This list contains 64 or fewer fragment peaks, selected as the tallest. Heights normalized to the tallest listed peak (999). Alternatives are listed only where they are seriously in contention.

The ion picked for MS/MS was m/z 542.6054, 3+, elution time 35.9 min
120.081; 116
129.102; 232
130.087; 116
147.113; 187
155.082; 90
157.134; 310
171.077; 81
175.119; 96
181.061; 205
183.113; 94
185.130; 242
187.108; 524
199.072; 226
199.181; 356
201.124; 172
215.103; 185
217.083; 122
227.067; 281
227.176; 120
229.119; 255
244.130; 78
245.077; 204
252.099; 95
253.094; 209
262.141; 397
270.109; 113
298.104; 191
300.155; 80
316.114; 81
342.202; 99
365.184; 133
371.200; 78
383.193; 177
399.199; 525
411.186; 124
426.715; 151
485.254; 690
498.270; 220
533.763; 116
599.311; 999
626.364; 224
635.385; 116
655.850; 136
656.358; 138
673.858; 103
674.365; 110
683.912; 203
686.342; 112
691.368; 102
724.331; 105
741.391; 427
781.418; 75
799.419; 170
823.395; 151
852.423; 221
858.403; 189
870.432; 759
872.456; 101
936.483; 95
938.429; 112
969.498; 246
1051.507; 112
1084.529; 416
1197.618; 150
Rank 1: EDALLDVEDKVHDK
Conf.: high
Competing matches: -
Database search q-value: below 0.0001
Protein: 2'-phosphotransferase (FUG_LOCUS245012, A0A4E9ECV8)
Protein positions: 1229-1242
Measured neutral mass: 1624.794 Da
Order not fixed by the main ion series: E1-D2
Identified fragments:
  147.113 y1
  262.141 y2
  399.199 y3
  498.270 y4
  626.364 y5
  741.391 y6
  371.200 y6²⁺
  870.432 y7
  969.498 y8
  485.254 y8²⁺
  1084.529 y9
  1197.618 y10
  599.311 y10²⁺
  655.850 y11²⁺
  691.368 y12²⁺
  245.077 b2
  316.114 b3
  129.102 y1-H2O
  130.087 y1-NH3
  244.130 y2-H2O
  852.423 y7-H2O
  426.715 y7-H2O²⁺
  533.763 y9-H2O²⁺
  227.067 b2-H2O
  298.104 b3-H2O
  411.186 b4-H2O
  217.083 a2
  157.134 internal AL-CO
  185.130 internal AL
  187.108 internal DV-CO
  199.181 internal LL-CO
  201.124 internal LD-CO
  215.103 internal DV
  227.176 internal LL
  229.119 internal LD
  253.094 internal HD
  300.155 internal DAL
  342.202 internal LLD

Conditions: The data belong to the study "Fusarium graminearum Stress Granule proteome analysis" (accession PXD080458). In terms of species, the sample is from Fusarium graminearum. Stress granule-enriched fraction separated by SDS-PAGE; bands excised and trypsin digested; EASY-nLC-1000 with PepMap C18, 90 min gradient; Q Exactive, positive mode, data-dependent top-10 HCD. Experimental condition: extract: stress granule-enriched fraction. The proteins had been digested by trypsin. These spectra were measured on Q Exactive.